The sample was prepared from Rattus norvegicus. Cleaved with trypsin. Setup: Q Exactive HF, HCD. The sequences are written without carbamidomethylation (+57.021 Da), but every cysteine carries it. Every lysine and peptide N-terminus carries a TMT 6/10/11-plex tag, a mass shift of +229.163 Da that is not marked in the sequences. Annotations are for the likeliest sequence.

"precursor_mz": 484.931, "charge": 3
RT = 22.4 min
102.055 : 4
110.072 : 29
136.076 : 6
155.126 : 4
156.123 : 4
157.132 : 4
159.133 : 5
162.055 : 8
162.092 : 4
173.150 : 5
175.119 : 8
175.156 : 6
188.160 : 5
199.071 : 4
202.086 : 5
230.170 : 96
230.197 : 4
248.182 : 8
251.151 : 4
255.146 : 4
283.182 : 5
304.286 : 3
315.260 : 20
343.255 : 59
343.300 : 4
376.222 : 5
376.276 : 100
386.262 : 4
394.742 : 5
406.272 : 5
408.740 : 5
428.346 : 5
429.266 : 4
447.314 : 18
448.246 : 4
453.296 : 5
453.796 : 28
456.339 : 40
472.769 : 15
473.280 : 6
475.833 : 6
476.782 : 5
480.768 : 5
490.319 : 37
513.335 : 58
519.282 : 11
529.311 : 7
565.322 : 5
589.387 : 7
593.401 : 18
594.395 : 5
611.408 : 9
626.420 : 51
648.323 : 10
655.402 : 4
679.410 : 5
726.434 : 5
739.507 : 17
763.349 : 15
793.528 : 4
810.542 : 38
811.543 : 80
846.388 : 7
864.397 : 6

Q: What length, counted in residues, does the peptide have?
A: 9 residues long.

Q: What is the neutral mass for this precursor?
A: Neutral mass: 1451.771 Da; formula: (m/z − 1.00728) × 3.

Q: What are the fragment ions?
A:
y1 +K: 376.276
y2 +N: 490.319
y3 +V: 589.387
b2 +SM: 448.246
b3 +A: 519.282
b4 +E: 648.323
b5 +D: 763.349
b6 +T: 864.397
b6-H2O: 846.388
immonium E: 102.055
intact tag: 230.170

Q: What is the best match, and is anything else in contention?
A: SMAEDTVNK
Chance of being right: 99%

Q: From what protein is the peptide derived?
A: Glycerol-3-phosphate dehydrogenase, mitochondrial (Gpd2, P35571), residues 442 to 450.

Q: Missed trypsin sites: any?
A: Missed sites: 0.